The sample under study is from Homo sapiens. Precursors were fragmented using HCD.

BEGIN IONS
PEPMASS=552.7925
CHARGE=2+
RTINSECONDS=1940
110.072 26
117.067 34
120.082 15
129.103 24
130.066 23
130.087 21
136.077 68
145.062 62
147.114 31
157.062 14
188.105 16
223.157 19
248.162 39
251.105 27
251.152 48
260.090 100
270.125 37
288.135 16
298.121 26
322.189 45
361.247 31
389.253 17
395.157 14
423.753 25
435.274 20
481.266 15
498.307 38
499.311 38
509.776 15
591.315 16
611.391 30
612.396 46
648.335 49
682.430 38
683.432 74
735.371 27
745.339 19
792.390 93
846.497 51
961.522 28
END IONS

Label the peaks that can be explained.
110.072 H immonium, 117.067 a2, 129.103 y1-H2O, 130.087 y1-NH3, 136.077 Y immonium, 145.062 b2, 147.114 y1, 248.162 y2, 260.090 b3, 322.189 internal-ALH, 361.247 y3, 435.274 internal-ALHI, 498.307 y4, 611.391 y5, 682.430 y6

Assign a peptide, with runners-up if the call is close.
SGDYALHITK
Est. probability: 99%
Other candidates: none

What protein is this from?
Thyrotropin-releasing hormone-degrading ectoenzyme (TRHDE, Q9UKU6), residues 410 to 419.

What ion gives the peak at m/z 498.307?
The ion observed at m/z 498.307 is y4. It represents the last 4 residues (HITK), charge 1+.

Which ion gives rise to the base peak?
m/z 260.090 is assigned as b3, that is, the first 3 residues (SGD), charge 1+.